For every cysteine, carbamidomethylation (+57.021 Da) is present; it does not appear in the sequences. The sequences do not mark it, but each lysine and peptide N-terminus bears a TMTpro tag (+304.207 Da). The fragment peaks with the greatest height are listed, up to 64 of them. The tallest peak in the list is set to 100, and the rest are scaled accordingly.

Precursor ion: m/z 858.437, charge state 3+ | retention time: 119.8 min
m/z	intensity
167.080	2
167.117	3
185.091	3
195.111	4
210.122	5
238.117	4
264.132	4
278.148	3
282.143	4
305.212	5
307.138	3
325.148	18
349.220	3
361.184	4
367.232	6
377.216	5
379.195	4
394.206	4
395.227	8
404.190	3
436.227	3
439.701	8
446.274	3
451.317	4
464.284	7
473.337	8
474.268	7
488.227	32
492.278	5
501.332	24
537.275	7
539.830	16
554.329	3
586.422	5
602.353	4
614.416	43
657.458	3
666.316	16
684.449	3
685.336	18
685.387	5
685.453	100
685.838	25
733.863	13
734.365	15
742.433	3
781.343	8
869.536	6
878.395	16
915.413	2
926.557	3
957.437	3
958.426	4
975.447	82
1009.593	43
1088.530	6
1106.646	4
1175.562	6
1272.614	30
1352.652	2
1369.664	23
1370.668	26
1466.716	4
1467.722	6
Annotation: 436.23 y(4) | 537.28 y(5) +T | 666.32 y(6) +E | 781.34 y(7) +D | 878.40 y(8) +P | 439.70 y(8)++ | 975.45 y(9) +P | 488.23 y(9)++ | 1088.53 y(10) +I | 1175.56 y(11) +S | 1272.61 y(12) +P | 1369.66 y(13) +P | 685.34 y(13)++ | 1466.72 y(14) +P | 733.86 y(14)++ | 501.33 b(2) +PV | 614.42 b(3) +L | 685.45 b(4) +A | 869.54 b(6) +PS | 926.56 b(7) +G | 325.15 y(6)-NH3++ | 957.44 y(9)-H2O | 958.43 y(9)-NH3 | 1009.59 b(8)-H3PO4 | 1106.65 b(9)-H3PO4 | 473.34 a(2) | 586.42 a(3) | 657.46 a(4) | 167.08 internal PS-H2O | 167.12 internal PP-CO | 185.09 internal PS | 195.11 internal PP | 264.13 internal PPS-H2O | 282.14 internal PPS | 379.20 internal PPPS | 395.23 internal PPSI | 492.28 internal PPPSI | 305.21 whole tag | 685.84 y(13)++ 13C | 734.37 y(14)++ 13C | 1370.67 y(13) 13C | 1467.72 y(14) 13C
Putative IDs:
1. PVLAPSGT[Phospho]PPPSIPPDETFGGR (0.99)
Mods: phosphorylation on T8
Chemical formula: C107[13C]7H179N26[15N]2O37P
Theoretical neutral mass: 2572.2899 Da
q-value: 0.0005
Order not fixed by the main ion series: P1-V2, P5-S6, F19-R22

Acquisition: Experimental condition: fraction: 1. Proteins were subjected to digestion with trypsin. Fragmentation technique: HCD.